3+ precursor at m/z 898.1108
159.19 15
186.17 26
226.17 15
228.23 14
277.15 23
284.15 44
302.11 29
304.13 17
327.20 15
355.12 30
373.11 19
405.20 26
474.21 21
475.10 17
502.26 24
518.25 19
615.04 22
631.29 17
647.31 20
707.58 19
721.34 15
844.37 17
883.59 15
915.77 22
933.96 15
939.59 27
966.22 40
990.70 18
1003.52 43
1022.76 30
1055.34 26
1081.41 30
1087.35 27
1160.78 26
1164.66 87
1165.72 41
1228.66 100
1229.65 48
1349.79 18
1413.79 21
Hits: {"EGDAFELTCEAIGKPQPVM(ox)VTWVR": "fairly confident"}
Theoretical neutral mass: 2691.3037 Da
Precursor error: +2.6 ppm
Explained intensity: 52%
Protein match: Cell adhesion molecule 1 (Cadm1, Q8R5M8)
Protein positions: 262-285
Protein's organism: Mus musculus
Measured neutral mass: 2691.311 Da
Annotated peaks:
159.19: immonium W
284.15: b3-H2O
302.11: b3
355.12: b4-H2O
373.11: b4
502.26: y8++ or b5-H2O
615.04: y10++
631.29: b6-H2O or b12-H2O++
707.58: y12++
915.77: y16++
966.22: y17++
1003.52: y8
1022.76: y18++
1087.35: y19++
1160.78: y20++
1228.66: y10
1229.65: y10 isotope
1413.79: y12

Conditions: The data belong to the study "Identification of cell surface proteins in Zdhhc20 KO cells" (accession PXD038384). Sample: Mus musculus. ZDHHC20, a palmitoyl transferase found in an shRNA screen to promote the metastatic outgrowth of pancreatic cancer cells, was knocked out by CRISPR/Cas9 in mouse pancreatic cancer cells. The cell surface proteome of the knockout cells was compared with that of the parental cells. Conditions of this sample: material: pancreatic cancer cells; genotype: wild type (parental); extract: cell surface biotinylation enrichment. Proteolytic enzyme: trypsin. Instrument used: Orbitrap Fusion Lumos. Fragmentation used: HCD. Low-resolution MS/MS; allow 0.5 m/z on fragment masses.